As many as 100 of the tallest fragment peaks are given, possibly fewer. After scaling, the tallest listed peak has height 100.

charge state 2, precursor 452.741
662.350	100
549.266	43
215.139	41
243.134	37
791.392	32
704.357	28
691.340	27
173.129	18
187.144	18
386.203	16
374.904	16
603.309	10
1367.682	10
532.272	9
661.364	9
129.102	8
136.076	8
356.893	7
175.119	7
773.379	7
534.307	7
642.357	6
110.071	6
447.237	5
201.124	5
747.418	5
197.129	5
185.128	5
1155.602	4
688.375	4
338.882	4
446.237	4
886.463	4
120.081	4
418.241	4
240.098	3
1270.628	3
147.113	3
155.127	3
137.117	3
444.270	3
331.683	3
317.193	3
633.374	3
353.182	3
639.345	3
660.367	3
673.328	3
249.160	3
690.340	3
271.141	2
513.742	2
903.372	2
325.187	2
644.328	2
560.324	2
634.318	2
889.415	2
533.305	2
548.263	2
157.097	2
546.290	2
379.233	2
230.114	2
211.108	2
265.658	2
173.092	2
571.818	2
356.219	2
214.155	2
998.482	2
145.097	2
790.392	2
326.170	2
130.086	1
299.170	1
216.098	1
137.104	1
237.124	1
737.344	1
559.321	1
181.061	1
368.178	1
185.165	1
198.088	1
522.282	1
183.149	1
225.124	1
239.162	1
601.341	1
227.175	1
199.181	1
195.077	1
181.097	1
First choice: LELYSNR[Label:13C(6)15N(4)] 99%
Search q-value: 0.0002
Source protein: Transmembrane 9 superfamily member 4 (TM9SF4, Q92544)
Protein positions: 144-150
Marked peaks:
mz,ion
136.076,imm(Y)
185.128,y1
215.139,a2
225.124,b2-H2O
243.134,b2
299.170,y2
356.219,b3
386.203,y3
549.266,y4
662.350,y5
773.379,y6-H2O
791.392,y6

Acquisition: Sample origin: Homo sapiens. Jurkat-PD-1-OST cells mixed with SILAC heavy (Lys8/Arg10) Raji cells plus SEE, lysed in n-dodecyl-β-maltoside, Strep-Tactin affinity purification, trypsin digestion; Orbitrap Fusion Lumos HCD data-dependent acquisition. Conditions of this sample: strain: Jurkat T cells with heavy-labelled Raji B cells; material: PD-1-OST affinity-purified complexes from cell lysate; extract: Strep-Tactin affinity purification. Proteolytic enzyme: trypsin. The mass spectrometer was Orbitrap Fusion Lumos. Peaks come from MaxQuant's processed lists, in which most multiply charged fragments are given as 1+.